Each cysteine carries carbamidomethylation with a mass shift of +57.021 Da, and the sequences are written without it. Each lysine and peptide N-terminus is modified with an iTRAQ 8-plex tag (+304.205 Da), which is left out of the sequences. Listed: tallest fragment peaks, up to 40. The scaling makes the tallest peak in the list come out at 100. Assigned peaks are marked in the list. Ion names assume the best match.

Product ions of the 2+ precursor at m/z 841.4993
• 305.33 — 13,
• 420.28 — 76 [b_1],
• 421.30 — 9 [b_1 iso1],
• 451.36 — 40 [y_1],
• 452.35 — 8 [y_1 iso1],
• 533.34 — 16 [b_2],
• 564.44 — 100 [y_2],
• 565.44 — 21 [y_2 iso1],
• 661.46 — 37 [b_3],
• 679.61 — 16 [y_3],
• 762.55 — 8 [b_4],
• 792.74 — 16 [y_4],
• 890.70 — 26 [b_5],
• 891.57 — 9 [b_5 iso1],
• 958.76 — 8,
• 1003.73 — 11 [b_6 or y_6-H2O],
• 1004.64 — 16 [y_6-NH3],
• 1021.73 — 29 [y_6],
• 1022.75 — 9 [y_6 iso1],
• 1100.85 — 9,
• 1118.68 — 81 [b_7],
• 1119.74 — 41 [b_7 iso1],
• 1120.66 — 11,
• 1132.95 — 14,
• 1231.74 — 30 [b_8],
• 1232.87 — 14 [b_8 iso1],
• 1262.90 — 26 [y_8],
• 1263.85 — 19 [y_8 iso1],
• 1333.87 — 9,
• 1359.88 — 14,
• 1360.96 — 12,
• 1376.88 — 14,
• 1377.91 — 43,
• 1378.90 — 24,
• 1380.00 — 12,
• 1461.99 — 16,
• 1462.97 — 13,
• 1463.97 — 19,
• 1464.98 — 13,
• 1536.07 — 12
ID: DLQTQLDLK
Conf.: very strong
Other contenders: -
Elemental formula: C60[13C]14H128N18[15N]2O23; Calculated mass: 1680.9872 Da; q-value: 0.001; Order not shown by the fragments: none

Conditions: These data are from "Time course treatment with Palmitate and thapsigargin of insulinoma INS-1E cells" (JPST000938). The sample analysed here came from Rattus rattus. Rat INS-1E insulinoma cells were treated with palmitate or thapsigargin over a time course (0, 4, 16, 24 h) in biological duplicate, each set labelled with iTRAQ 8-plex. The study maps the beta-cell proteome response to lipotoxicity and ER stress. Sample conditions: material: INS-1E insulinoma cells; strain: INS-1E. Digestion was done with trypsin. Acquisition: CID on LTQ Orbitrap Velos. MS2 resolution: low (0.5 m/z tolerance).